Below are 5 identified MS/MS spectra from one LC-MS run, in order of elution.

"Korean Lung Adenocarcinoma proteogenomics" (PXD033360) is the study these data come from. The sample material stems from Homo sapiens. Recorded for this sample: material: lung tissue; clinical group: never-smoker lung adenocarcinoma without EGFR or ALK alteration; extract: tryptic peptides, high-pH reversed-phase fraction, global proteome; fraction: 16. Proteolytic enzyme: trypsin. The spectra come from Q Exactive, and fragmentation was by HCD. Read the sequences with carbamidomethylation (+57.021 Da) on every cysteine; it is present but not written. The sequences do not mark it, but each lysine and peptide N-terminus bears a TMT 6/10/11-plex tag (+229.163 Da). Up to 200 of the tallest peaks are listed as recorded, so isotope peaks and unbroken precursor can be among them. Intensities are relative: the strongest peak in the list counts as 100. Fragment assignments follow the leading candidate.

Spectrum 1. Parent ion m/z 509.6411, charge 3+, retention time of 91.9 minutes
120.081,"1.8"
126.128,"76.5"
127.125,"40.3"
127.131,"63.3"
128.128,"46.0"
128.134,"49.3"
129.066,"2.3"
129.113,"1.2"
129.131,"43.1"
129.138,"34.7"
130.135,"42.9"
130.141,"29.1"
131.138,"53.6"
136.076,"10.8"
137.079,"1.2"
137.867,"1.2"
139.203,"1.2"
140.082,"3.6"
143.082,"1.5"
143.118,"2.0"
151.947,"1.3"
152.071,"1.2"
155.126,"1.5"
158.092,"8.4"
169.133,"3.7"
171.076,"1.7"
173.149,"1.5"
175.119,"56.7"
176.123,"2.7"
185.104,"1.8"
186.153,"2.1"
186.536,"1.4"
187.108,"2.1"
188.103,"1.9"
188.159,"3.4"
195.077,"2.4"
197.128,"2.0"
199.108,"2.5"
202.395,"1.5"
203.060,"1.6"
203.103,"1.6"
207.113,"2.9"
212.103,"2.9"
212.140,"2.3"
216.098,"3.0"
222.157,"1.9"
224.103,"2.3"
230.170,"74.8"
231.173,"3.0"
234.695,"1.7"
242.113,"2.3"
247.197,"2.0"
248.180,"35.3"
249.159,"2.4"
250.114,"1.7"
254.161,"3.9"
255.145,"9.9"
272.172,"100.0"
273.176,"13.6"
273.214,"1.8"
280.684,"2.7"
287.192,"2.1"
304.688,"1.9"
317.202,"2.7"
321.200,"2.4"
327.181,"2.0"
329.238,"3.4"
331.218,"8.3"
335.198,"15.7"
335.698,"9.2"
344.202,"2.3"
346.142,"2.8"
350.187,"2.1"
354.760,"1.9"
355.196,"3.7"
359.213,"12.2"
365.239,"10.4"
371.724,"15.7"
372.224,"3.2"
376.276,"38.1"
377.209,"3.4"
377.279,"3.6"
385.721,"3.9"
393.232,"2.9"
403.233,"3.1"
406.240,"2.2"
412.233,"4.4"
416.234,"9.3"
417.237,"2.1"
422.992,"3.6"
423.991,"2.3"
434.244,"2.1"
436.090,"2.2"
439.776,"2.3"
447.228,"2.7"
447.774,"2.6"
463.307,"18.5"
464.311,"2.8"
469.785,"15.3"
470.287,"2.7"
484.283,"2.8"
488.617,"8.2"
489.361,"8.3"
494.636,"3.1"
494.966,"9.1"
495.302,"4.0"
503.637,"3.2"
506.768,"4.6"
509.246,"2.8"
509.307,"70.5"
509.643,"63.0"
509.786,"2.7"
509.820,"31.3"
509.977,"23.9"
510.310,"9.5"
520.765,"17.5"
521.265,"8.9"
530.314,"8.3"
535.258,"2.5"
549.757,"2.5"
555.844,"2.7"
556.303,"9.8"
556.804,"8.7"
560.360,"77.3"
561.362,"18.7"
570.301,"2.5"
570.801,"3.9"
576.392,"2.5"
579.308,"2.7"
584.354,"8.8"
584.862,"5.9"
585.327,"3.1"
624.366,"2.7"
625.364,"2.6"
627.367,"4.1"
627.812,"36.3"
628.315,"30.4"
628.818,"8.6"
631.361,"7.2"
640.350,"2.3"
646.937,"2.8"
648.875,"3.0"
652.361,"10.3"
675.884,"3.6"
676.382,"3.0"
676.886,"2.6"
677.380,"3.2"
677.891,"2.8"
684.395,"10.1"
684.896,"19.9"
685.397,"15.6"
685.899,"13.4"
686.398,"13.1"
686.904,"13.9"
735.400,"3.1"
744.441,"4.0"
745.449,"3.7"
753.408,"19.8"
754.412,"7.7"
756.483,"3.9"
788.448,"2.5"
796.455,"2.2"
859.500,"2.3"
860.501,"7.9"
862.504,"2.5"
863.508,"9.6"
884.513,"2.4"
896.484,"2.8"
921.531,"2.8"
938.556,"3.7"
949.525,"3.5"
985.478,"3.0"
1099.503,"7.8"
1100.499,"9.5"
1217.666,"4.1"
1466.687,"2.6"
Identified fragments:
- 376.28: y1 +K
- 463.31: y2 +S
- 560.36: y3 +P
- 280.68: y3++
- 756.48: y5 +PV
- 555.84: y8++ +PRT
- 584.35: y9++ +G
- 359.21: b1 +E
- 416.23: b2 +G
- 335.20: b4++ +PR
- 385.72: b5++ +T
- 434.24: b6++ +P
- 272.17: y3-NH3++
- 652.36: b4-NH3
- 753.41: b5-NH3
- 377.21: b5-NH3++
- 949.53: b7-NH3
- 331.22: a1
- 503.64: p-NH3+++
- 509.31: p+++
- 412.23: int(GPRT)
- 129.11: Imm-R
- 230.17: intact tag
- 126.13: tag reporter
- 127.13: tag reporter
- 127.13: tag reporter
- 128.13: tag reporter
- 128.13: tag reporter
- 129.13: tag reporter
- 129.14: tag reporter
- 130.14: tag reporter
- 130.14: tag reporter
- 131.14: tag reporter
- 231.17: intact tag M+1
- 335.70: b4++ M+1
- 377.28: y1 M+1
- 417.24: b2 M+1
- 464.31: y2 M+1
- 509.64: p+++ M+1
- 509.98: p+++ M+2
- 510.31: p+++ M+3
- 561.36: y3 M+1
- 584.86: y9++ M+1
- 754.41: b5-NH3 M+1
Rank 1: EGPRTPVPSK selected as M+1
Confidence: near certain
Mods: only the fixed ones
Monoisotopic mass: 1524.9030 Da
Matched intensity: 60%
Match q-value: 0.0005
Species: Homo sapiens
Order taken from the database: P3-R4

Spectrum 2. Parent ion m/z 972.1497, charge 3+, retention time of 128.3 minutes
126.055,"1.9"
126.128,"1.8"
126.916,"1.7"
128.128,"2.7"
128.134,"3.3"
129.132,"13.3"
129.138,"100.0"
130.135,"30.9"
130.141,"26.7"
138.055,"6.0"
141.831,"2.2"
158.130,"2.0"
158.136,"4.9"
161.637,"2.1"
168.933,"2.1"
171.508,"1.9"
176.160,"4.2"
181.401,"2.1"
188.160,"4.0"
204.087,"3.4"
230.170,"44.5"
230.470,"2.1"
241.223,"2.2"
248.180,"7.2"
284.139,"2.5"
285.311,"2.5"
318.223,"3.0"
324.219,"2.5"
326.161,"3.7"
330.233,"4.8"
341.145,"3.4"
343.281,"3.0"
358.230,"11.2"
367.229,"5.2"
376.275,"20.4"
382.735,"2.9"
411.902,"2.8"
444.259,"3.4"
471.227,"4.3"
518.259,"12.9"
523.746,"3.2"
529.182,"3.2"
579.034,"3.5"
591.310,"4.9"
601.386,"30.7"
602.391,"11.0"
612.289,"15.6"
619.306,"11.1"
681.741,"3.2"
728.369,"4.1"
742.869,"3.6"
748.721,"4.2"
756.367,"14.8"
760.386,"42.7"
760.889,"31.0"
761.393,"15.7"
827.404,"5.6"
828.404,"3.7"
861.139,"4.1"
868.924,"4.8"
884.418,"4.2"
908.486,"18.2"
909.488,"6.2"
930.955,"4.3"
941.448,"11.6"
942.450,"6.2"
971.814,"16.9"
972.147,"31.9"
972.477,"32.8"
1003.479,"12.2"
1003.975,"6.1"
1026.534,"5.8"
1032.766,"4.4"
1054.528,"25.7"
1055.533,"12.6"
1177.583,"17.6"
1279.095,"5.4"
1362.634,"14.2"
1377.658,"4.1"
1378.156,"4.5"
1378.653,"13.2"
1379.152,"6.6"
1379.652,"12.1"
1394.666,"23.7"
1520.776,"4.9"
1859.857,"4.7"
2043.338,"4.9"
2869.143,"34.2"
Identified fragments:
- 376.28: y1 +K
- 601.39: y3 +PQ
- 908.49: y5 +FC
- 1177.58: y8 +GPD
- 760.39: y10++ +WR
- 358.23: b1 +Q
- 518.26: b2 +C
- 619.31: b3 +T
- 756.37: b4 +H
- 827.40: b5 +A
- 884.42: b6 +G
- 941.45: b7 +G
- 471.23: b7++
- 1054.53: b8 +L
- 1394.67: b11 +PQD
- 868.92: b13++ +WR
- 1003.48: b16++ +GPD
- 330.23: a1
- 591.31: a3
- 728.37: a4
- 1026.53: a8
- 971.81: p+++
- 341.15: int(PQD)
- 230.17: intact tag
- 126.13: tag reporter
- 128.13: tag reporter
- 128.13: tag reporter
- 129.13: tag reporter
- 129.14: tag reporter
- 130.14: tag reporter
- 130.14: tag reporter
- 602.39: y3 M+1
- 760.89: y10++ M+1
- 761.39: y10++ M+2
- 828.40: b5 M+1
- 909.49: y5 M+1
- 942.45: b7 M+1
- 972.15: p+++ M+1
- 972.48: p+++ M+2
- 1003.98: b16++ M+1
- 1055.53: b8 M+1
Rank 1: QCTHAGGLPQDWRGPDFCPQK selected as M+1
Confidence: near certain
Mods: only the fixed ones
Monoisotopic mass: 2912.4216 Da
Matched intensity: 74%
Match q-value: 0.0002
Species: Homo sapiens
Order taken from the database: P9-D11, W12-R13, G14-D16, F17-C18, P19-Q20

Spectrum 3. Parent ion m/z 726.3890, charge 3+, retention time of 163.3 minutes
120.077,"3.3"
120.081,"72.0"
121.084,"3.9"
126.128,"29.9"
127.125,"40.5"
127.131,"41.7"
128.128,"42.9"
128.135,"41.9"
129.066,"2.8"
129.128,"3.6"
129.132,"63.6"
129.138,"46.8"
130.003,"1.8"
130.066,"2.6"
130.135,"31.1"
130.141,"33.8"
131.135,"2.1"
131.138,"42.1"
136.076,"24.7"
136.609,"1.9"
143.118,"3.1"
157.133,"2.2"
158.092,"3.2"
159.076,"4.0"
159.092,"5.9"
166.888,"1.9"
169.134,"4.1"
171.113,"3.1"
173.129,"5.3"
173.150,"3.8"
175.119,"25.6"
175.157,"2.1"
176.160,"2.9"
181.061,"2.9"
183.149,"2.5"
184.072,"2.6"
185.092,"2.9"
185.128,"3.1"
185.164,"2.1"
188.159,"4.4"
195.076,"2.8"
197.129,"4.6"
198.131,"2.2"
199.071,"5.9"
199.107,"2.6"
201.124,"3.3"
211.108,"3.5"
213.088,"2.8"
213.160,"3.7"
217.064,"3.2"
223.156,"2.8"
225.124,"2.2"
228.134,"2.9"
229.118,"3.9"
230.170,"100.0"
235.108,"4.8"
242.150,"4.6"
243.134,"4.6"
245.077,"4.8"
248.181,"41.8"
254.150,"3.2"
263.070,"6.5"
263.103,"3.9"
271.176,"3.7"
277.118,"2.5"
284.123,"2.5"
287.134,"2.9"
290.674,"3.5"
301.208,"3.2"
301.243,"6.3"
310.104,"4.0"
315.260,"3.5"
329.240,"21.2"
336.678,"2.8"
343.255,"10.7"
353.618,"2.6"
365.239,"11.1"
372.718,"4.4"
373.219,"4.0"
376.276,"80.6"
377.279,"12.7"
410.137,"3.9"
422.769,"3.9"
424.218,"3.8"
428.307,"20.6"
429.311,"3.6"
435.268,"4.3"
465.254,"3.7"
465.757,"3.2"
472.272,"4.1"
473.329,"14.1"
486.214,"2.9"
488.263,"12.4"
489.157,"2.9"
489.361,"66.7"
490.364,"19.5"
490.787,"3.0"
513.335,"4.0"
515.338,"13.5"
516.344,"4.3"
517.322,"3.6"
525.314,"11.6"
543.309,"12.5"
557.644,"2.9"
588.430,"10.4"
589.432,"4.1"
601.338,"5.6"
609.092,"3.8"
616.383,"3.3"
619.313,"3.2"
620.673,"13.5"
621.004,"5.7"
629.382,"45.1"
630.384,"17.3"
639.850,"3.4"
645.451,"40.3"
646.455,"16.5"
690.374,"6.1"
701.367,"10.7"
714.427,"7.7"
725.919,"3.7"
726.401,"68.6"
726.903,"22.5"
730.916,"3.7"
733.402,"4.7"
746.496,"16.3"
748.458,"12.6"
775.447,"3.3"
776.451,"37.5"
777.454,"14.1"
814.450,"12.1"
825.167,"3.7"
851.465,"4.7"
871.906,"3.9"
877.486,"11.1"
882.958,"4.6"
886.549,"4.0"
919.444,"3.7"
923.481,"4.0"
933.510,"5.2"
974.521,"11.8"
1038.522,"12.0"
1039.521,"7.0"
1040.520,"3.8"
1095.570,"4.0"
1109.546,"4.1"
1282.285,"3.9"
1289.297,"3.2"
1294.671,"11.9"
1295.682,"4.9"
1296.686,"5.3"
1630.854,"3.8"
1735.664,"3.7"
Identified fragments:
- 376.28: y1 +K
- 489.36: y2 +L
- 588.43: y3 +V
- 645.45: y4 +G
- 746.50: y5 +T
- 329.24: b1 +V
- 428.31: b2 +V
- 515.34: b3 +S
- 629.38: b4 +N
- 776.45: b5 +F
- 923.48: b6 +M[Oxidation]
- 1038.52: b7 +D
- 365.24: y5-NH3++
- 974.52: b7-CH4SO
- 301.24: a1
- 748.46: a5
- 159.08: int(TG)
- 185.16: int(VL-CO)
- 213.16: int(VL)
- 235.11: int(DF-CO)
- 245.08: int(DE)
- 263.07: int(M[Oxidation]D)
- 263.10: int(DF)
- 410.14: int(FM[Oxidation]D)
- 120.08: Imm-F
- 230.17: intact tag
- 126.13: tag reporter
- 127.13: tag reporter
- 127.13: tag reporter
- 128.13: tag reporter
- 128.14: tag reporter
- 129.13: tag reporter
- 129.13: tag reporter
- 129.14: tag reporter
- 130.14: tag reporter
- 130.14: tag reporter
- 131.14: tag reporter
- 131.14: tag reporter
- 121.08: Imm-F M+1
- 377.28: y1 M+1
- 429.31: b2 M+1
- 490.36: y2 M+1
- 516.34: b3 M+1
- 589.43: y3 M+1
- 630.38: b4 M+1
- 646.46: y4 M+1
- 777.45: b5 M+1
- 1039.52: b7 M+1
- 1040.52: b7 M+2
Rank 1: VVSNFM[Oxidation]DFDETGVLK selected as M+2
Confidence: near certain
Mods: oxidation on M6
Monoisotopic mass: 2174.1335 Da
Matched intensity: 65%
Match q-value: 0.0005
Species: Homo sapiens
Order taken from the database: F8-E10

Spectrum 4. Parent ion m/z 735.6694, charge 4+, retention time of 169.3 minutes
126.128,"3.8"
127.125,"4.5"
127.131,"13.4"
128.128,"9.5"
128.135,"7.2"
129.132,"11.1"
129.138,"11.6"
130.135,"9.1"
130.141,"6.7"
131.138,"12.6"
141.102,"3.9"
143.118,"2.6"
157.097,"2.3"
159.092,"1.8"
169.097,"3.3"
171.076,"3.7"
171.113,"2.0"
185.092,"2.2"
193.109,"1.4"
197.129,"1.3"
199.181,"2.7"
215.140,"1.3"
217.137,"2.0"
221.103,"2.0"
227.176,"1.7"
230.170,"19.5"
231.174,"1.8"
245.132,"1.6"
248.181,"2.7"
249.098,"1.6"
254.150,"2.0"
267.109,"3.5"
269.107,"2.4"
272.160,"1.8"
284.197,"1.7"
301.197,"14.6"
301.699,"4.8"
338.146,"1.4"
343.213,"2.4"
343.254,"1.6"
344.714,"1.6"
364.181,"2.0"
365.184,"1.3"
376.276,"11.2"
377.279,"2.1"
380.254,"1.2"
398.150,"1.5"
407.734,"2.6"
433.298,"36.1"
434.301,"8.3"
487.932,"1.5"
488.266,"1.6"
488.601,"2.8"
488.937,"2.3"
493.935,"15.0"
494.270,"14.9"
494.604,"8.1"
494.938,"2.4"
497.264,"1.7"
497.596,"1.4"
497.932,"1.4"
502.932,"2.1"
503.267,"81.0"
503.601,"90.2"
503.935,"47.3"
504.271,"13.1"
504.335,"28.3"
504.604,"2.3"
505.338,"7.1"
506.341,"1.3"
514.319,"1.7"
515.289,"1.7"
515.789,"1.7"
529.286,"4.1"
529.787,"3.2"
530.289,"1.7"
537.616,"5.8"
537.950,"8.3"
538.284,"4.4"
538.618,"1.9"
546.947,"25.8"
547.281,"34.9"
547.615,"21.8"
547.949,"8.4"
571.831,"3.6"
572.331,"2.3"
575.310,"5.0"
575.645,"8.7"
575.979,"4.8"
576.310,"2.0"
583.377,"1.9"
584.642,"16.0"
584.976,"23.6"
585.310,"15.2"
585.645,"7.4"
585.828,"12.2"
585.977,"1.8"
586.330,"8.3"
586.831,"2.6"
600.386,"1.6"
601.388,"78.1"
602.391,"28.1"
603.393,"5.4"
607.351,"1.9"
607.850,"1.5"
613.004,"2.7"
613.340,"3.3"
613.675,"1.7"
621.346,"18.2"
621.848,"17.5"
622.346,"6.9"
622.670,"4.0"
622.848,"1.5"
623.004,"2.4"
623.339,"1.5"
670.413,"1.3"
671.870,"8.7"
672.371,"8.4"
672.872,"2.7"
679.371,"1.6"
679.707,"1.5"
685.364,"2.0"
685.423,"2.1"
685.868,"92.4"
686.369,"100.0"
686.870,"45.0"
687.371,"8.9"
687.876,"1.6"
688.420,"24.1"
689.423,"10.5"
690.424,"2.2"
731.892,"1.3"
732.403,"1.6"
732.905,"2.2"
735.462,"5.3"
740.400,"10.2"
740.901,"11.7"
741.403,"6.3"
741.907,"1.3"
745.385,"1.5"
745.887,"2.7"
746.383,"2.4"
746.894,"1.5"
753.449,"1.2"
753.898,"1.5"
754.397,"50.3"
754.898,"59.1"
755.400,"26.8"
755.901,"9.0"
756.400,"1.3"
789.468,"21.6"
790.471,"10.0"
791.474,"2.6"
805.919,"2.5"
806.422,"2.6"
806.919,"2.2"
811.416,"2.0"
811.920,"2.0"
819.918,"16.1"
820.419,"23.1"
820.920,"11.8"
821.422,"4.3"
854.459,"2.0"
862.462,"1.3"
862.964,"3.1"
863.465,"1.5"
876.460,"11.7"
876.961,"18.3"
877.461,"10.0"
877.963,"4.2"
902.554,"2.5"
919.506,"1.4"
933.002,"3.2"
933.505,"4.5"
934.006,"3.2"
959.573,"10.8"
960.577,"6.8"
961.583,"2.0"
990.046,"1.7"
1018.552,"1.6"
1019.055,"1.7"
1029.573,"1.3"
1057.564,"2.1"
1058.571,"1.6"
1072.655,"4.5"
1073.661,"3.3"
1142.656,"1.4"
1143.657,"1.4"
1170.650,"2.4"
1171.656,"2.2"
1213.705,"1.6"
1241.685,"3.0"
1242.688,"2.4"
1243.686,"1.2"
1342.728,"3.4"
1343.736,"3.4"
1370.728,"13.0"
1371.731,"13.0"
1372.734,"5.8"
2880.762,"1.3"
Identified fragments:
- 376.28: y1 +K
- 433.30: y2 +G
- 504.34: y3 +A
- 601.39: y4 +P
- 301.20: y4++
- 688.42: y5 +S
- 344.71: y5++
- 789.47: y6 +T
- 902.55: y7 +I
- 959.57: y8 +G
- 1072.66: y9 +L
- 343.25: b1 +L
- 685.42: b4 +ARD
- 343.21: b4++
- 407.73: b5++ +E
- 1057.56: b7 +GW
- 529.29: b7++
- 1170.65: b8 +L
- 585.83: b8++
- 1241.69: b9 +A
- 621.35: b9++
- 1370.73: b10 +E
- 685.87: b10++
- 754.40: b11++ +H
- 503.27: b11+++
- 819.92: b12++ +M
- 546.95: b12+++
- 876.46: b13++ +L
- 584.64: b13+++
- 933.00: b14++ +I
- 854.46: b22+++
- 583.38: y4-H2O
- 670.41: y5-H2O
- 745.39: b11-H2O++
- 745.89: b11-NH3++
- 1029.57: a7
- 1142.66: a8
- 1342.73: a10
- 141.10: int(PA-CO)
- 143.12: int(LG-CO)
- 157.10: int(SP-CO)
- 169.10: int(PA)
- 171.11: int(LG)
- 185.09: int(SP)
- 197.13: int(IT-H2O)
- 199.18: int(LI-CO)
- 215.14: int(IT)
- 217.14: int(ML-CO)
- 227.18: int(LI)
- 245.13: int(ML)
- 249.10: int(EH-H2O)
- 254.15: int(GIT-H2O)
- 267.11: int(EH)
- 269.11: int(HM)
- 272.16: int(GIT)
- 284.20: int(ILG)
- 338.15: int(AEH)
- 398.15: int(EHM)
- 159.09: Imm-W
- 230.17: intact tag
- 126.13: tag reporter
- 127.13: tag reporter
- 127.13: tag reporter
- 128.13: tag reporter
- 128.14: tag reporter
- 129.13: tag reporter
- 129.14: tag reporter
- 130.14: tag reporter
- 130.14: tag reporter
- 131.14: tag reporter
- 231.17: intact tag M+1
- 301.70: y4++ M+1
- 377.28: y1 M+1
- 434.30: y2 M+1
- 503.60: b11+++ M+1
- 503.94: b11+++ M+2
- 504.27: b11+++ M+3
- 505.34: y3 M+1
- 506.34: y3 M+2
- 529.79: b7++ M+1
- 530.29: b7++ M+2
- 547.28: b12+++ M+1
- 547.62: b12+++ M+2
- 547.95: b12+++ M+3
- 584.98: b13+++ M+1
- 585.31: b13+++ M+2
- 585.65: b13+++ M+3
- 586.33: b8++ M+1
- 586.83: b8++ M+2
- 602.39: y4 M+1
- 603.39: y4 M+2
- 621.85: b9++ M+1
- 622.35: b9++ M+2
- 622.85: b9++ M+3
- 686.37: b10++ M+1
- 686.87: b10++ M+2
- 687.37: b10++ M+3
- 689.42: y5 M+1
- 690.42: y5 M+2
- 746.38: b11-NH3++ M+1
- 754.90: b11++ M+1
- 755.40: b11++ M+2
- 755.90: b11++ M+3
- 790.47: y6 M+1
- 791.47: y6 M+2
- 820.42: b12++ M+1
- 820.92: b12++ M+2
- 821.42: b12++ M+3
- 876.96: b13++ M+1
- 877.46: b13++ M+2
- 877.96: b13++ M+3
- 933.51: b14++ M+1
- 934.01: b14++ M+2
- 960.58: y8 M+1
- 961.58: y8 M+2
- 1058.57: b7 M+1
- 1073.66: y9 M+1
- 1143.66: a8 M+1
- 1171.66: b8 M+1
- 1242.69: b9 M+1
- 1243.69: b9 M+2
- 1343.74: a10 M+1
- 1371.73: b10 M+1
- 1372.73: b10 M+2
Rank 1: LARDEGWLAEHMLILGITSPAGK selected as M+3
Confidence: near certain
Mods: only the fixed ones
Monoisotopic mass: 2935.6359 Da
Matched intensity: 86%
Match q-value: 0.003
Species: Homo sapiens
Order taken from the database: A2-D4, G6-W7

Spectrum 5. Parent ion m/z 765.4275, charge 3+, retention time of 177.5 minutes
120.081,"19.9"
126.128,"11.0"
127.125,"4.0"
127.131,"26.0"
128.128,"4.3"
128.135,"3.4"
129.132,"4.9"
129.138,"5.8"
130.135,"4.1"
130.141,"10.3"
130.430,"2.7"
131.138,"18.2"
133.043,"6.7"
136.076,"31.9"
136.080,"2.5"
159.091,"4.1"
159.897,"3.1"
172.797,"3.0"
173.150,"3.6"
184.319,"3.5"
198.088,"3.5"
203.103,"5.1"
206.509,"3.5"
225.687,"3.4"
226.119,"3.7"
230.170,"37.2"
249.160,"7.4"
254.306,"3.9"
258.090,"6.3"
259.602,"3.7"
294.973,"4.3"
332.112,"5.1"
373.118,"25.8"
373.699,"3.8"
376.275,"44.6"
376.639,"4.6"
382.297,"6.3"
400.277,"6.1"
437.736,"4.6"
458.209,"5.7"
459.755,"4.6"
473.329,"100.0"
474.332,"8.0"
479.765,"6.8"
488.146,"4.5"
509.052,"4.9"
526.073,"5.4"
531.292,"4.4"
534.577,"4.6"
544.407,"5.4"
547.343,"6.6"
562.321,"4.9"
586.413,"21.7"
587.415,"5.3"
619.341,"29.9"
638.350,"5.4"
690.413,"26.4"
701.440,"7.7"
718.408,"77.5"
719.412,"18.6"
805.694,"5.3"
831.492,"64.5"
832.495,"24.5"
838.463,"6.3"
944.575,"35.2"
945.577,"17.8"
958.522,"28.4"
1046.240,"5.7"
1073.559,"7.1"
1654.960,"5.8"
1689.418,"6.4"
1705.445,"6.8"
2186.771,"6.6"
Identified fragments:
- 376.28: y1 +K
- 473.33: y2 +P
- 586.41: y3 +L
- 701.44: y4 +D
- 958.52: y6 +PC
- 479.77: y6++
- 1073.56: y7 +D
- 562.32: b4
- 619.34: b5 +G
- 718.41: b6 +V
- 831.49: b7 +L
- 944.58: b8 +L
- 690.41: a6
- 258.09: int(PC)
- 373.12: int(DPC)
- 488.15: int(DPCD)
- 120.08: Imm-F
- 133.04: Imm-C(cam)
- 136.08: Imm-Y
- 230.17: intact tag
- 126.13: tag reporter
- 127.13: tag reporter
- 127.13: tag reporter
- 128.13: tag reporter
- 128.14: tag reporter
- 129.13: tag reporter
- 129.14: tag reporter
- 130.14: tag reporter
- 130.14: tag reporter
- 131.14: tag reporter
- 474.33: y2 M+1
- 587.42: y3 M+1
- 719.41: b6 M+1
- 832.50: b7 M+1
- 945.58: b8 M+1
Rank 1: AGFGGVLLYIDPCDLPK selected as M+1
Confidence: near certain
Mods: only the fixed ones
Monoisotopic mass: 2292.2594 Da
Matched intensity: 81%
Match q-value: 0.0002
Species: Homo sapiens
Order taken from the database: A1-G4, Y9-I10, P12-C13